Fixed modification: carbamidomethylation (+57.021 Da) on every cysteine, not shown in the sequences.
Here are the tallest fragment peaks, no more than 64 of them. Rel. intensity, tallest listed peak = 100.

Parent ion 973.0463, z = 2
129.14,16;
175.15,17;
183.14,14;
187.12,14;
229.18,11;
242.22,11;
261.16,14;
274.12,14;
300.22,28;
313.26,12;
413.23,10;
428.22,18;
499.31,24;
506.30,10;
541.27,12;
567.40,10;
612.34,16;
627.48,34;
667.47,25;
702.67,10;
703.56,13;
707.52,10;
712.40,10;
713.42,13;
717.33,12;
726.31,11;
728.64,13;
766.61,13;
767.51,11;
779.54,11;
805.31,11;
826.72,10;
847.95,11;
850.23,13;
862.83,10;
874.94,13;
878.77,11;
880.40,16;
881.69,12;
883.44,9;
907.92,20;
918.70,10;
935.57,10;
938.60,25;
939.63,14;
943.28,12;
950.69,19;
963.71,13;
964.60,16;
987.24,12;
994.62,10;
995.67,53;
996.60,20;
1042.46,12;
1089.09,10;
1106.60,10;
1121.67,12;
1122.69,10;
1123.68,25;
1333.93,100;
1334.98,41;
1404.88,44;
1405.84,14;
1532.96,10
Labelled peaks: y1 +R 175.15, y2 +V 274.12, y5 +PQQ 627.48, y6 +T 728.64, y8 +PL 938.60, y9 +G 995.67, y10 +Q 1123.68, y12 +PL 1333.93, y12^2 667.47, y13 +A 1404.88, y14 +Q 1532.96, b2 +ID 229.18, b3 +A 300.22, b4 +L 413.23, b5 +Q 541.27, b6 +A 612.34, b9 +PLQ 950.69, y10-NH3 1106.60, y8 iso1 939.63, y9 iso1 996.60, y12 iso1 1334.98, y13 iso1 1405.84
Plausible peptides:
#1 IDALQAPLQGPLTPQQVR, probability 0.99
Precursor error: -0.6 ppm | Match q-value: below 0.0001 | Protein match: Pre-mRNA-processing factor 17 (TGME49_265410, A0A125YIT1) | Position in protein: 92-109 | Organism: Toxoplasma gondii | Residues the ladder does not order: I1-D2, P7-L8, P11-L12, P14-Q16

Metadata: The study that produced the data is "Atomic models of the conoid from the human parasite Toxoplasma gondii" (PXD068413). The sample material stems from Toxoplasma gondii. Cryo-EM structures of the Toxoplasma gondii conoid complexes were determined and conoid proteins identified. Proteomics of isolated conoid preparations (gel-separated, pooled sections) supported protein identification; a single run is deposited. Proteins were proteolysed with trypsin. Source instrument: Orbitrap Eclipse. Fragment masses are of low resolution, good to about 0.5 m/z.